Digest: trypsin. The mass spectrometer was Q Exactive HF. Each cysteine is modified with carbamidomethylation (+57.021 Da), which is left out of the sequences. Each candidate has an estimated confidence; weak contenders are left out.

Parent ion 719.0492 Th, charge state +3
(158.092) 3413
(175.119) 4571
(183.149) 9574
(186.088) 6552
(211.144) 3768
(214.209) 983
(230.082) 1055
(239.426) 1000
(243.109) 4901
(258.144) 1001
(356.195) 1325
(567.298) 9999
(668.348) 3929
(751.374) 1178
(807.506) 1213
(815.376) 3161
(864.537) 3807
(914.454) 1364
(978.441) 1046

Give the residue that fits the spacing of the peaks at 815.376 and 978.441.
With a residue mass of 163.063, tyrosine (Y) matches the gap of 163.065.

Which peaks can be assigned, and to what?
a2 at 158.092; y1 at 175.119; internal PI-CO at 183.149; b2 at 186.088; internal PI at 211.144; b3 at 243.109; b4 at 356.195; y5 at 567.298; y6 at 668.348; b8 at 807.506; y7 at 815.376; b9 at 864.537; y8-CH4SO at 914.454; y8 at 978.441

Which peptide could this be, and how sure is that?
NAGIKPIIGLEAYM[Oxidation]TPGTHR [99%]

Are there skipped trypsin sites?
No.

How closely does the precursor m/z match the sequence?
A theoretical m/z of 719.0491 puts the error at +0.1 ppm.

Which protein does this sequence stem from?
DNA polymerase III subunit alpha (MLI01_10690, A0A4Y4B7F9, Microbacterium maritypicum), residues 59 to 78.

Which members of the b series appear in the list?
b2, b3, b4, b8 and b9.